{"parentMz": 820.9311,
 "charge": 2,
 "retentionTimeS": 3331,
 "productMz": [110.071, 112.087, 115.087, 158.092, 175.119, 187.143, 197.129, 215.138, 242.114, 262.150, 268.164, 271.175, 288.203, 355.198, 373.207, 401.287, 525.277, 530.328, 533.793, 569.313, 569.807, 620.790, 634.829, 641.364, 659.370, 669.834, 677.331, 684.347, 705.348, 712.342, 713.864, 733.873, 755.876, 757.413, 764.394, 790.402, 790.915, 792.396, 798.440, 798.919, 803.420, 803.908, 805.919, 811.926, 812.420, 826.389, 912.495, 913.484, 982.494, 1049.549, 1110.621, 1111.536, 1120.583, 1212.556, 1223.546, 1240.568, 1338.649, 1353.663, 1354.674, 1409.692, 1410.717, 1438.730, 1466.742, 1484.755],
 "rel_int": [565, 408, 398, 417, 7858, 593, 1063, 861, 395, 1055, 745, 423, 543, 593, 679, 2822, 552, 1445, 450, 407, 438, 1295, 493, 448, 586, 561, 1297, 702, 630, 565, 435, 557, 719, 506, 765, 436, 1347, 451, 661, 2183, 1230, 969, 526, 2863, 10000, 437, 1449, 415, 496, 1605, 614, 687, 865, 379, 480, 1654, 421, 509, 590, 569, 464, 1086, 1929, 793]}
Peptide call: ITASMAHNREELLR 99%
Modified residues: none
Calculated mass: 1639.8464 Da
Precursor mass error: +0.7 ppm
Bond coverage: 12 of 13
Protein match: Band 3 anion transport protein (Slc4a1, P04919)
Neutral mass: 1639.848 Da
Peak labels:
812.420 → p-NH3++
175.119 → y_1+
811.926 → p-H2O++
401.287 → y_3+
1466.742 → b_13+
1240.568 → b_11+
1049.549 → y_8-NH3+
912.495 → y_7-NH3+
530.328 → y_4+
677.331 → b_12++
620.790 → b_11++
197.129 → b_2-H2O+
1120.583 → y_9-NH3+
215.138 → b_2+
764.394 → y_13++
268.164 → b_3-H2O+
755.876 → y_13-NH3++
684.347 → a_7+
1111.536 → b_10+
373.207 → b_4+
798.440 → y_6-NH3+
705.348 → y_12-NH3++
187.143 → a_2+
355.198 → b_4-H2O+
1354.674 → b_12+ isotope
659.370 → y_5+
1409.692 → y_12-NH3+
110.071 → immonium H
712.342 → b_7+
669.834 → y_11-NH3++
733.873 → b_13++
525.277 → y_8-NH3++
288.203 → y_2+
1353.663 → b_12+
982.494 → b_9+
634.829 → y_10++
1223.546 → b_11-NH3+
533.793 → y_8++
641.364 → y_5-H2O+
826.389 → b_8+
713.864 → y_12++
271.175 → y_2-NH3+
1338.649 → y_11-NH3+
158.092 → y_1-NH3+
112.087 → immonium R-NH3
569.313 → y_9++

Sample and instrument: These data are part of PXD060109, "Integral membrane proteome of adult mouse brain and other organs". The sample originates from Mus musculus. Conditions of this sample: genotype: wild type; material: heart; extract: integral membrane fraction (carbonate-extracted); time: adult. Proteins were digested with trypsin.